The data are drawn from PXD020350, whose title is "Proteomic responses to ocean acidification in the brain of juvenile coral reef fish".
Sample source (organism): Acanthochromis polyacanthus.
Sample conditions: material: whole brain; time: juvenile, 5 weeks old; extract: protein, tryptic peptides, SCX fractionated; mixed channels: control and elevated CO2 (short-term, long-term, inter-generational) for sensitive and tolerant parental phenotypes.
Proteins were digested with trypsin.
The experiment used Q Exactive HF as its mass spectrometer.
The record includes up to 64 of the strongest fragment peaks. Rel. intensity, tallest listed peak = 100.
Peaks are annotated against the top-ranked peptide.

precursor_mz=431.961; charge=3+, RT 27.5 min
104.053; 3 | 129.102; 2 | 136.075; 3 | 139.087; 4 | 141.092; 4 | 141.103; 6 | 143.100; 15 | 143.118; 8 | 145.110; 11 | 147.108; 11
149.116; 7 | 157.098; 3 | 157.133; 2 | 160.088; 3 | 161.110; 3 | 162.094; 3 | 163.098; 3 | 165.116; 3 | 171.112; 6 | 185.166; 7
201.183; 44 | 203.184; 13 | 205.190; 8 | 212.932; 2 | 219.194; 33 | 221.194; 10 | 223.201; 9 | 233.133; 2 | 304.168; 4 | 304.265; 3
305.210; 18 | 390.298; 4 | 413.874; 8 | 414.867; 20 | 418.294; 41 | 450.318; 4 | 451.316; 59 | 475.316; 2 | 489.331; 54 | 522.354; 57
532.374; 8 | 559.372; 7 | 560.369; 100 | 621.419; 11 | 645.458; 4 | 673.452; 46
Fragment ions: 451.316 is y1 +K[+304.2054], 522.354 is y2 +A, 621.419 is y3 +V, 418.294 is b1 +[+304.2054]-L, 489.331 is b2 +A, 560.369 is b3 +A, 673.452 is b4 +L, 390.298 is a1, 532.374 is a3, 645.458 is a4, 143.118 is int(VA-CO), 171.112 is int(VA), 305.210 is whole tag
Top hit: [+304.2054]-LAALVAK[+304.2054] (very strong, 98%)
Mods: an iTRAQ 8-plex tag on the N-terminus and an iTRAQ 8-plex tag on K7 | Chemical formula: C46[13C]14H108N14[15N]2O14 | Theoretical neutral mass: 1292.8641 Da | Share of listed intensity explained: 61% | Backbone bonds with an ion: 6 of 6 | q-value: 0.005 | Protein's organism: Acanthochromis polyacanthus | Observed mass: 1292.861 Da | Stretches of unproven order: none